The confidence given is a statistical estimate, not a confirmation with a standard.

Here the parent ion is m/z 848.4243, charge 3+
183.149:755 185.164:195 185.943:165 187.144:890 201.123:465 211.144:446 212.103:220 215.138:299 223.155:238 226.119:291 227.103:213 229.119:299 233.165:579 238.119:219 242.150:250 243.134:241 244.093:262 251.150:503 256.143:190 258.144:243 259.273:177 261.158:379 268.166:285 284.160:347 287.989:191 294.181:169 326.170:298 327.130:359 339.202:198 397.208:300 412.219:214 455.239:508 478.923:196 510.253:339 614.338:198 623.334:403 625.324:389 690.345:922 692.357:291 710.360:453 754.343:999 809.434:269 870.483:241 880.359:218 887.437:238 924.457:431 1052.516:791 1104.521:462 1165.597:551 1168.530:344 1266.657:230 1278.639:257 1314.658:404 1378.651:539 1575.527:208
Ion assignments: 510.253 (y4+); 754.343 (y6+ +PM(ox)); 1168.530 (y10+); 1378.651 (y12+ +PI); 251.150 (b2+ +HL); 455.239 (b4+ +GF); 623.334 (b6+ +PA); 710.360 (b7+ +S); 809.434 (b8+ +V); 924.457 (b9+ +D); 1052.516 (b10+ +Q); 1165.597 (b11+ +L); 258.144 (y2-H2O+); 690.345 (y6-CH4SO+); 1104.521 (y10-CH4SO+); 1314.658 (y12-CH4SO+); 692.357 (b7-H2O+); 223.155 (a2+); 268.166 (int PIG); 326.170 (int IDP); 339.202 (int QLP); 397.208 (int PIGE)
Top hit: HLGFPASVDQLPIGEIDPM(ox)FSEK (high)
Modified residues: oxidation on M19
Calculated mass: 2542.2414 Da
Bonds covered: 11 of 22
Taxon: Chlorobaculum tepidum
Neutral mass: 2542.251 Da

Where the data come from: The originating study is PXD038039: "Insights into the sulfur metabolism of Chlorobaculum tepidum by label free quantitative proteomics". Organism: Chlorobaculum tepidum TLS. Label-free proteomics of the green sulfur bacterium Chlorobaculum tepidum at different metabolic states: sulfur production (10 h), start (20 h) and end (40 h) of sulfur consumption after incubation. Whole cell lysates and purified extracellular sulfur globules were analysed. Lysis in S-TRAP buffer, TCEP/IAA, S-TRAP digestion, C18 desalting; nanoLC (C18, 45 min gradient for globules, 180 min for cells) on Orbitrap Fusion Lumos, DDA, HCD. Sample conditions: material: whole cell lysate; time: 20 hours post incubation. The proteins had been digested by trypsin. The data were collected using HCD fragmentation.